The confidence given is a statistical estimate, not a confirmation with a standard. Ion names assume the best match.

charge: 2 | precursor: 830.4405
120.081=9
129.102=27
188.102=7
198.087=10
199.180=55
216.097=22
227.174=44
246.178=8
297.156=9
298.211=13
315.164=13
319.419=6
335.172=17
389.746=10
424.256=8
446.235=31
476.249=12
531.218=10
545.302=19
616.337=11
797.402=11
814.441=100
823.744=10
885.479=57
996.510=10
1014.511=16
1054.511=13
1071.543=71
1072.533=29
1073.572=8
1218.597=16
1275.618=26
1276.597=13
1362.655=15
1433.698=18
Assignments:
120.081  immonium F
129.102  y1-H2O
198.087  internal ASG-H2O
199.180  a2
216.097  internal ASG
227.174  b2
298.211  b3
315.164  y3-NH3
424.256  b5-H2O
446.235  y4
545.302  y5
616.337  y6
797.402  y8-NH3
814.441  y8
885.479  y9
996.510  y10-H2O
1014.511  y10
1054.511  y11-NH3
1071.543  y11
1218.597  y12
1275.618  y13
1362.655  y14
1433.698  y15
Match: LIASGFGEAPTAVNNAK
Estimated confidence: 0.99
Mods: none
Formula: C73H118N20O24
Monoisotopic mass: 1658.8628 Da
Mass error: +2.2 ppm
Matched intensity: 81%
Cleavages seen: 11 of 16
Protein match: Ferredoxin--NADP reductase (BATR1942_13885, A0ABM5M0M2)
Organism: Bacillus atrophaeus
Observed mass: 1658.866 Da
Residues whose order the peaks leave open: P10-T11, N14-K17

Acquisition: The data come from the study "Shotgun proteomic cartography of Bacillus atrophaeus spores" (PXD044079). The sample material stems from Bacillus atrophaeus ATCC 9372. Sample details: strain: ATCC 9372; material: spores; extract: SDS-PAGE single band, trypsin digest. Peptides were produced with trypsin as the protease. Recorded on Q Exactive HF.